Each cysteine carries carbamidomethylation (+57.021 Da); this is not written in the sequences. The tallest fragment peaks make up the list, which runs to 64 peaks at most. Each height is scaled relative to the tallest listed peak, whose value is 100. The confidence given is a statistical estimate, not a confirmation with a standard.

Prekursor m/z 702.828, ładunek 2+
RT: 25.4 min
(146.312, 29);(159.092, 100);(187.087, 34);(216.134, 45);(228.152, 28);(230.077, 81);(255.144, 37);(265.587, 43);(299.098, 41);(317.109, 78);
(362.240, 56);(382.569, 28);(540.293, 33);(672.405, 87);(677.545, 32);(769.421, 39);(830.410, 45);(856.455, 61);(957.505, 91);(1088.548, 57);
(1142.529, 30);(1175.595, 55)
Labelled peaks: 362.24 -> y_3 +SKK, 769.42 -> y_6 +YML, 856.46 -> y_7 +S, 957.51 -> y_8 +T, 1088.55 -> y_9 +M, 230.08 -> b_2 +DN, 317.11 -> b_3 +S, 299.10 -> b_3-H2O, 216.13 -> int(SK)
Assignment: DNSMTSYMLSKK (very strong, 99%)
Modified residues: none
Monoisotopic mass: 1403.6425 Da
Share of listed intensity explained: 49%
Observed mass: 1403.641 Da

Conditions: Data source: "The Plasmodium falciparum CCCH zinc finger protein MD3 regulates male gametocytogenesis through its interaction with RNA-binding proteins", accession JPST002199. Recorded for this sample: organism: Plasmodium falciparum. Digestion of the proteins employed trypsin. Spectra were acquired by HCD fragmentation.